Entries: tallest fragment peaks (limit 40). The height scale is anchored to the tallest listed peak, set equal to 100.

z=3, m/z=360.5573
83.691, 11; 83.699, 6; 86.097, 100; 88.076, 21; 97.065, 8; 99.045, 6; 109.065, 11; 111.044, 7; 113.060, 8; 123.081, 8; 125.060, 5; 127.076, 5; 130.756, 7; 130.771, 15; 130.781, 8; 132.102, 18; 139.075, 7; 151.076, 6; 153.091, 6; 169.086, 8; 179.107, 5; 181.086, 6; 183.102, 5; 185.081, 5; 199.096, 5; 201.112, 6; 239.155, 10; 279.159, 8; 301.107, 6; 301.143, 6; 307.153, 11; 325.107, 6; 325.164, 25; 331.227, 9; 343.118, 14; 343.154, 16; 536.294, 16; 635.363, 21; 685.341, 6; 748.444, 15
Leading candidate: EIRHVLVTL
Assignment confidence: 0.99
PTMs: none
Monoisotopic mass: 1078.6499 Da
Precursor mass error: +0.2 ppm
Bonds covered: 4 of 8
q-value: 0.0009
Protein match: Myosin light polypeptide 6 (MYL6, P60660)
Residues: 108-116
Organism: Homo sapiens
Order not shown by the fragments: E1-H4, V7-T8
Peak assignments:
  86.097 immonium L/I
  635.363 b(5)
  132.102 y(1)
  536.294 b(4)
  748.444 b(6)

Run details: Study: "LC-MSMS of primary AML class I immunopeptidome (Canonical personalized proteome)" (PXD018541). Origin (species): Homo sapiens. Sample conditions: material: leukemic blasts; clinical group: acute myeloid leukemia; extract: MHC class I peptides. Sample preparation did not include digestion with a protease. Which instrument? Q Exactive HF.